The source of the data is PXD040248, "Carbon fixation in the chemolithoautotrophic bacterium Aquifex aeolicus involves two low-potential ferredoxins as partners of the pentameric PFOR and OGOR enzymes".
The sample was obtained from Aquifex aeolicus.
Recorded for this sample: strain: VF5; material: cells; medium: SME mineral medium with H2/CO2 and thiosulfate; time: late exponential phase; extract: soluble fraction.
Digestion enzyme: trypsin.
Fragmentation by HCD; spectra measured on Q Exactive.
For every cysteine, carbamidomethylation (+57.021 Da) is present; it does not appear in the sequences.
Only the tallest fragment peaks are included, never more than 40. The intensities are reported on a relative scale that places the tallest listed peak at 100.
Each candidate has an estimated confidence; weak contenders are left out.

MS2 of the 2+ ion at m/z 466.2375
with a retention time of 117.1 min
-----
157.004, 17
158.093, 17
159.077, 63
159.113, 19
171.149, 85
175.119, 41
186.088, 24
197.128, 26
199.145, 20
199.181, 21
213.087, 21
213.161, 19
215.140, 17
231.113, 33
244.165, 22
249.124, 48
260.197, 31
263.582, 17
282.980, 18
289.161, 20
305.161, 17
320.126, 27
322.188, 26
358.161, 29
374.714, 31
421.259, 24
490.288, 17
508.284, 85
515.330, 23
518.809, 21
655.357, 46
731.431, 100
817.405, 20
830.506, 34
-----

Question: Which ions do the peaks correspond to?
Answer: 175.119 = y1+ +R, 322.188 = y2+ +F, 421.259 = y3+ +V, 508.284 = y4+ +S, 655.357 = y5+ +F, 158.093 = y1-NH3+, 305.161 = y2-NH3+, 249.124 = a2+

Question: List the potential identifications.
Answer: EFFSVFR
Reliability: confident
Runners-up: none

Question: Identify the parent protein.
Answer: PLD phosphodiesterase domain-containing protein (aq_1852, O67704), residues 386 to 392.

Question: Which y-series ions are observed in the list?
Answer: y1, y2, y3, y4 and y5.

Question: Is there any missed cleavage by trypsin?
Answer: No.